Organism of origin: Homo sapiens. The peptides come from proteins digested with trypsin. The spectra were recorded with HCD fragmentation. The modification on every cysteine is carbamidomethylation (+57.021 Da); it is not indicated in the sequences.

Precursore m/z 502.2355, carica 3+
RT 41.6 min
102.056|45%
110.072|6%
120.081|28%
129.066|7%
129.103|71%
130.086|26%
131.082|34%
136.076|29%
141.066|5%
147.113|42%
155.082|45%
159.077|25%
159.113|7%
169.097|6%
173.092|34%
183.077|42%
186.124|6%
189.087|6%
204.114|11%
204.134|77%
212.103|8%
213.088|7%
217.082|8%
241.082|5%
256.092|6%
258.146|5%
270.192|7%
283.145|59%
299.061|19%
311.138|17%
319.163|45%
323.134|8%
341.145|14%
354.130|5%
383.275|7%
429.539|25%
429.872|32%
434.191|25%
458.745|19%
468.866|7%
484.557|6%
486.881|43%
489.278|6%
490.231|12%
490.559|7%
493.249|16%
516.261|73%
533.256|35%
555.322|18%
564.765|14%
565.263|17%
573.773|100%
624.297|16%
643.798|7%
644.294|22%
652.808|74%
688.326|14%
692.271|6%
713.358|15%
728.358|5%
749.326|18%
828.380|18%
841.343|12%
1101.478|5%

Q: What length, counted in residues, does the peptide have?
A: The peptide has 14 residues.

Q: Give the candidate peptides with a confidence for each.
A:
1. EAGTDN[Deamidated]RNIVDDGK (high, 85%)
2. EAGTDNRN[Deamidated]IVDDGK (very low, 15%)
These differ only in where the modification sits.

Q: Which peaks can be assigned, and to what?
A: 147.113 y1, 204.134 y2, 319.163 y3, 434.191 y4, 533.256 y5, 458.745 y8(2+), 516.261 y9(2+), 573.773 y10(2+), 624.297 y11(2+), 652.808 y12(2+), 688.326 y13(2+), 129.103 y1-H2O, 130.086 y1-NH3, 186.124 y2-H2O, 564.765 y10-H2O(2+), 565.263 y10-NH3(2+), 643.798 y12-H2O(2+), 644.294 y12-NH3(2+), 183.077 b2-H2O, 341.145 b4-H2O, 841.343 b8-H2O, 102.056 a1, 173.092 a2, 129.066 internal-AG, 131.082 internal-GT-CO, 141.066 internal-GT-H2O, 159.077 internal-GT, 189.087 internal-TD-CO, 217.082 internal-TD

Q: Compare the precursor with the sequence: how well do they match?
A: Theoretical m/z = 502.2340, thus error = +3.0 ppm.

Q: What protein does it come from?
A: tRNA (adenine(58)-N(1))-methyltransferase non-catalytic subunit TRM6 (TRMT6, Q9UJA5), residues 89 to 102.

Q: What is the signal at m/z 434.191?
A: The ion y4 accounts for m/z 434.191: the last 4 residues (DDGK), charge 1+.

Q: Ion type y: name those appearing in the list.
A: y1, y2, y3, y4, y5, y8, y9, y10, y11, y12 and y13.